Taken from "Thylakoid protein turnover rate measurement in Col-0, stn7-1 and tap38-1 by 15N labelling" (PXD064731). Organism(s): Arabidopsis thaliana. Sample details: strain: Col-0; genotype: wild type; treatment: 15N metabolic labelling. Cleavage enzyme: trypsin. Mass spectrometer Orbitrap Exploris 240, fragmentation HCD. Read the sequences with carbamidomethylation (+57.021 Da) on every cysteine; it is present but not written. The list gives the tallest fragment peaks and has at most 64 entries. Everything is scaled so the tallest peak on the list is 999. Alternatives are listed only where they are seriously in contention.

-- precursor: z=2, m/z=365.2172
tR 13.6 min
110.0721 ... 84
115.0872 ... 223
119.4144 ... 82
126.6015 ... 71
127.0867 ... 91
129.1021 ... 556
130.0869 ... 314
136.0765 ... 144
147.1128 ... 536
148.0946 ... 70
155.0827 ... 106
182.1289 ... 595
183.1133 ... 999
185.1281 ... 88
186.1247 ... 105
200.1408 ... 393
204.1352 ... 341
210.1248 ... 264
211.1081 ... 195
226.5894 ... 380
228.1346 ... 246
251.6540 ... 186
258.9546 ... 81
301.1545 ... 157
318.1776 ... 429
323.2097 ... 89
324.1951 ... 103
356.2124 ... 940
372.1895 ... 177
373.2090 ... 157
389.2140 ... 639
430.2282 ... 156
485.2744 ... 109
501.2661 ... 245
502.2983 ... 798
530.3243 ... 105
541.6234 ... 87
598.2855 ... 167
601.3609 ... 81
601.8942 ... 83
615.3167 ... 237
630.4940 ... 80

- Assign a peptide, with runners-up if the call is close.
  QVLANGK
ID confidence: near certain
Competing matches: n/a

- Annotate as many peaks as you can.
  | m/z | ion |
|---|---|
| 129.1021 | y1-18 |
| 130.0869 | y1-17 |
| 147.1128 | y1 |
| 185.1281 | internal LA |
| 186.1247 | y2-18 |
| 200.1408 | a2 |
| 204.1352 | y2 |
| 210.1248 | b2-18 |
| 211.1081 | b2-17 |
| 228.1346 | b2 |
| 251.6540 | y5^2 |
| 301.1545 | y3-17 |
| 318.1776 | y3 |
| 323.2097 | b3-18 |
| 324.1951 | b3-17 |
| 356.2124 | prec-18^2 |
| 372.1895 | y4-17 |
| 389.2140 | y4 |
| 485.2744 | y5-17 |
| 502.2983 | y5 |
| 601.3609 | y6 |

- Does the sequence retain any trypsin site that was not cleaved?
  Zero.

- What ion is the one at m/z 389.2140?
  It is y4 at m/z 389.2140: the last 4 residues (ANGK), charge 1+.

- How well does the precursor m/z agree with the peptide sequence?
  Compared with the calculated m/z (365.2163), the error amounts to +2.4 ppm.

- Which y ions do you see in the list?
  y1, y2, y3, y4, y5 and y6.